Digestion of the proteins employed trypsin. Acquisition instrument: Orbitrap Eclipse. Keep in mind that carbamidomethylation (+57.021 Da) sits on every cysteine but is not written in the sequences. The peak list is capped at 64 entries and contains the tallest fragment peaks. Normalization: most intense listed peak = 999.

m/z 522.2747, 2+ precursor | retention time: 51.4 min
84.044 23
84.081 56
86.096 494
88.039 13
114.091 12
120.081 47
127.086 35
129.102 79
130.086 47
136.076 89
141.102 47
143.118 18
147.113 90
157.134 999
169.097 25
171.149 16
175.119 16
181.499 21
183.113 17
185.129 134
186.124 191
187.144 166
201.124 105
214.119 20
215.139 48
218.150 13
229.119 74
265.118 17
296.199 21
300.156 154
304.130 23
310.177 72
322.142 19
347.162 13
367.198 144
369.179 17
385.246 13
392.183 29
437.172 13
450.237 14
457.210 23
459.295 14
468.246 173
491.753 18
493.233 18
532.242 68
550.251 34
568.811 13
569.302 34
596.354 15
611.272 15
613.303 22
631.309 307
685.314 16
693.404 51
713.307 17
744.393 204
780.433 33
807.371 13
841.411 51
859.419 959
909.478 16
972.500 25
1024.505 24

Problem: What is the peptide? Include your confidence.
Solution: AIDIYTGYK (confidence 0.99)

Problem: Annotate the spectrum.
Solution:
imm K-NH3 84.081
imm L/I 86.096
imm D 88.039
y1-H2O 129.102
y1-NH3 130.086
imm Y 136.076
y1 147.113
a2 157.134
b2 185.129
internal ID-CO 201.124
internal ID 229.119
internal YT 265.118
b3 300.156
internal YTG-H2O 304.130
y2 310.177
internal YTG 322.142
y3 367.198
internal DIY 392.183
y4-H2O 450.237
y4 468.246
internal DIYT 493.233
y5-H2O 613.303
y5 631.309
y6 744.393
y7-H2O 841.411
y7 859.419
y8 972.500

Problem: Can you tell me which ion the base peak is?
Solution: m/z 157.134 corresponds to a2, i.e. the first 2 residues (AI), charge 1+, minus CO.